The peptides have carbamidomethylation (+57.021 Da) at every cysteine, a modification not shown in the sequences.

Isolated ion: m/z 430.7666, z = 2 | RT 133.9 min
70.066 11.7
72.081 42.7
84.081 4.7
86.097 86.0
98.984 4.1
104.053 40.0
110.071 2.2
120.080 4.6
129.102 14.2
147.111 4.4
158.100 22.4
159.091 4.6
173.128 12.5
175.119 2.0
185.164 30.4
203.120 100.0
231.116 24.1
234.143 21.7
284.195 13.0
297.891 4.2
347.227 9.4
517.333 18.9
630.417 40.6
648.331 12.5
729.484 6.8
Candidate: MVIGILSK (prob. 0.50); or MVIGIISK (prob. 0.50)
Peak identities for the first candidate: 72.081 [imm. V]; 84.081 [imm. K-17]; 86.097 [imm. L/I]; 104.053 [imm. M]; 129.102 [y1-18]; 147.111 [y1]; 203.120 [a2]; 231.116 [b2]; 234.143 [y2]; 284.195 [int(IGI)]; 347.227 [y3]; 517.333 [y5]; 630.417 [y6]; 729.484 [y7]

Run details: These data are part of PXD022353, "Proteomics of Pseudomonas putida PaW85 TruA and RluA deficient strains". Sample from Pseudomonas putida KT2440. The sample: strain: PaW85 (KT2440 isogenic); material: whole cells; genotype: wild type; medium: M9 glucose + casamino acids; time: mid-log phase. Digestion of the proteins employed trypsin. The peptides were measured on LTQ Orbitrap XL.